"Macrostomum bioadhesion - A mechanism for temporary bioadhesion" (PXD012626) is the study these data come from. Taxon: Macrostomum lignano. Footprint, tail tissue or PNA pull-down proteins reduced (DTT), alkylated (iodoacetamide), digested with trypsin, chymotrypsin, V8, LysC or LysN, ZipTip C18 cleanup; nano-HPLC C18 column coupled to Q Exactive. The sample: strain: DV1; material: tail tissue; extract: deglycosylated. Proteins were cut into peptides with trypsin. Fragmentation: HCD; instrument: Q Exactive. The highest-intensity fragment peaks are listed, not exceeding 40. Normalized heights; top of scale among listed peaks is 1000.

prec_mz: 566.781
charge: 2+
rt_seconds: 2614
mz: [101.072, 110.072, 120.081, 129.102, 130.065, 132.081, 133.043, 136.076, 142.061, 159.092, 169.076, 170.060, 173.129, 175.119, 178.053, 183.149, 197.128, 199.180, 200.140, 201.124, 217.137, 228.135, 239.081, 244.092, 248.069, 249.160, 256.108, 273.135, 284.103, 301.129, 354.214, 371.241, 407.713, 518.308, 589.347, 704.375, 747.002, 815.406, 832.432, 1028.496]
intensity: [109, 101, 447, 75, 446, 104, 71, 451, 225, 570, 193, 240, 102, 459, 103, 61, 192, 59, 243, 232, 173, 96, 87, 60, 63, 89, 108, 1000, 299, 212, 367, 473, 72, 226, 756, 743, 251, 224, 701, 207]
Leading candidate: NWQDAFPVR
Estimated confidence: almost certain, 99%
Also possible: n/a
PTMs: none
Backbone bonds with an ion: 6 of 8
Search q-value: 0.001
Precursor neutral mass: 1131.547 Da
Order taken from the database: N1-W2, P7-V8
Fragment ions: 101.07 immonium Q, 120.08 immonium F, 159.09 immonium W, 175.12 y1, 197.13 int. PV, 244.09 int. QD, 273.14 a2, 284.10 b2-NH3, 301.13 b2, 354.21 y3-NH3, 371.24 y3, 407.71 y7-H2O(2+), 518.31 y4, 589.35 y5, 704.38 y6, 815.41 y7-NH3, 832.43 y7